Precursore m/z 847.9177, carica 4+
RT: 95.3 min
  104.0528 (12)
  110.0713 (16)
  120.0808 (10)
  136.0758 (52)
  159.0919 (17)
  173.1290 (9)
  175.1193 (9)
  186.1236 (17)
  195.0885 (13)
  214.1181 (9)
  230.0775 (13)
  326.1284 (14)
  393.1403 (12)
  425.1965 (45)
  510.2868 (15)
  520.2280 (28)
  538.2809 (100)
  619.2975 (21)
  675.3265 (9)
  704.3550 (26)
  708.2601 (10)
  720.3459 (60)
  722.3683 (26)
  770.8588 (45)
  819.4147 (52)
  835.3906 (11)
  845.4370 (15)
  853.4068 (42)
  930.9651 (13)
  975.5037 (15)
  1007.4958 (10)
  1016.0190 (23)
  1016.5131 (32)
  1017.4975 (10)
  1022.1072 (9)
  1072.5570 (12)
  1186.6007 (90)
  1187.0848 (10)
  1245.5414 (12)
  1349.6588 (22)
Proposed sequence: HGMVIPSMYNN(deam)LGLFINHYPNGVVTVNC(cam)AR
Certainty: low
Other contenders: HGMVIPSMYN(deam)NLGLFINHYPNGVVTVNC(cam)AR (low)
Protein match: Periostin (Postn, Q62009); Precursor neutral mass: 3387.642 Da
Explained peaks for the first candidate:
104.0528  imm(M)
110.0713  imm(H)
120.0808  imm(F)
136.0758  imm(Y)
175.1193  y1
186.1236  internal VN-CO
195.0885  b2
214.1181  internal VN
230.0775  internal NN(deam)
326.1284  b3
393.1403  internal YNN(deam)
425.1965  b4
510.2868  a5
520.2280  y4
538.2809  b5
619.2975  y5
704.3550  b7-H2O
720.3459  y6
722.3683  b7
819.4147  y7
835.3906  b8-H2O
853.4068  b8
930.9651  y16++
975.5037  y9
1007.4958  y18-NH3++
1016.0190  y18++
1016.5131  y18++ M+1
1072.5570  y19++
1186.6007  y11
1187.0848  y21++
1245.5414  b11
1349.6588  y12

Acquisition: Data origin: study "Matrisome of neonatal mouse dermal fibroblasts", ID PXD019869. Sample from Mus musculus. Sample details: material: extracellular matrix deposited by neonatal dermal fibroblasts; genotype: wild type; extract: decellularized matrix, urea solubilized, deglycosylated, Lys-C/trypsin digest. Protease for the digest: trypsin. Instrument for these spectra: LTQ Orbitrap Velos.